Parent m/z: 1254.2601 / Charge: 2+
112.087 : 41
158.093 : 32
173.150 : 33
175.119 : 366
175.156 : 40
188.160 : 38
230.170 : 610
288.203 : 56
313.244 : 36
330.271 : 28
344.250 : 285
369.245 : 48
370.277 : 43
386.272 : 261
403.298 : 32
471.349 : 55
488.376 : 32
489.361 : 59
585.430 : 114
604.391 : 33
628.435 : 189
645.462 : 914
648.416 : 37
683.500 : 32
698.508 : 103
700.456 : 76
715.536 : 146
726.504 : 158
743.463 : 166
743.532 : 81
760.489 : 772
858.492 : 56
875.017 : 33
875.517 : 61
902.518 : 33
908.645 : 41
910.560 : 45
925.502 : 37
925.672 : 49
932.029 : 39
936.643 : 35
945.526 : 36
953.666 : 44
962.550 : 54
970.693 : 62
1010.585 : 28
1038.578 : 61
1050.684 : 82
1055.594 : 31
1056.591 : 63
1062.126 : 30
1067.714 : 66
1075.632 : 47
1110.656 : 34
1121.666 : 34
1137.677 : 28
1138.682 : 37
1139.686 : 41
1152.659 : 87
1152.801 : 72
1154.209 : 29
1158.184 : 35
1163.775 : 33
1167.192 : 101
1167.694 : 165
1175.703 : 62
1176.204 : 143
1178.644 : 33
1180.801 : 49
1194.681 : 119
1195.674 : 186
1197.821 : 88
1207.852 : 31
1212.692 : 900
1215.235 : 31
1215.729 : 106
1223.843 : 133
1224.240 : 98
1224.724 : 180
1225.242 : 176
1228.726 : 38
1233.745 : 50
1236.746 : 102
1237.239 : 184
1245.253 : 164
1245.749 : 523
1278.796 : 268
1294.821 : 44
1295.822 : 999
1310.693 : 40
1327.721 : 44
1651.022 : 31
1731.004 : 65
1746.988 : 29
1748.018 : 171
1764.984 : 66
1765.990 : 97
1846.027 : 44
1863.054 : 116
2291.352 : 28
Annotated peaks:
| m/z | ion |
|---|---|
| 175.119 | y1 |
| 288.203 | y2 |
| 645.462 | y3 |
| 760.489 | y4 |
| 875.517 | y5 |
| 962.550 | y6 |
| 1075.632 | y7 |
| 1212.692 | y8 |
| 1327.721 | y9 |
| 1764.984 | y13 |
| 386.272 | b1 |
| 743.532 | b2 |
| 953.666 | b4 |
| 1067.714 | b5 |
| 1180.801 | b6 |
| 1295.822 | b7 |
| 648.416 | b7++ |
| 1748.018 | b11 |
| 1863.054 | b12 |
| 932.029 | b12++ |
| 1110.656 | b13++ |
| 1167.192 | b14++ |
| 158.093 | y1-NH3 |
| 628.435 | y3-NH3 |
| 743.463 | y4-NH3 |
| 858.492 | y5-NH3 |
| 945.526 | y6-NH3 |
| 1194.681 | y8-H2O |
| 1195.674 | y8-NH3 |
| 1310.693 | y9-NH3 |
| 1746.988 | y13-H2O |
| 726.504 | b2-NH3 |
| 936.643 | b4-NH3 |
| 1050.684 | b5-NH3 |
| 1163.775 | b6-NH3 |
| 1278.796 | b7-NH3 |
| 1731.004 | b11-NH3 |
| 1846.027 | b12-NH3 |
| 715.536 | a2 |
| 925.672 | a4 |
| 1152.801 | a6 |
| 1245.253 | p-H2O++ |
| 1245.749 | p-NH3++ |
| 471.349 | internal-K(+229.16)L |
| 112.087 | immonium R-NH3 |
| 230.170 | cleaved tag |
| 1167.694 | b14++ iso1 |
| 1765.990 | y13 iso1 |
Shortlist:
1. (+229.16)-RK(+229.16)PLNIDHLSDDK(+229.16)LR, 99%
Modified residues: a TMT 6/10/11-plex tag on the N-terminus, a TMT 6/10/11-plex tag on K2 and a TMT 6/10/11-plex tag on K13 | Chemical formula: C102[13C]12H194N29[15N]3O30 | Precursor mass error: +4.2 ppm | Explained intensity: 72% | Species: Mus musculus | Stretches of unproven order: P3-L4

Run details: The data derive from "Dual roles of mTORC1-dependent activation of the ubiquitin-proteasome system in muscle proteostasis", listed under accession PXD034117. The sample analysed here came from Mus musculus. Sample details: material: skeletal muscle. The sample was digested using trypsin. The data come from Q Exactive HF.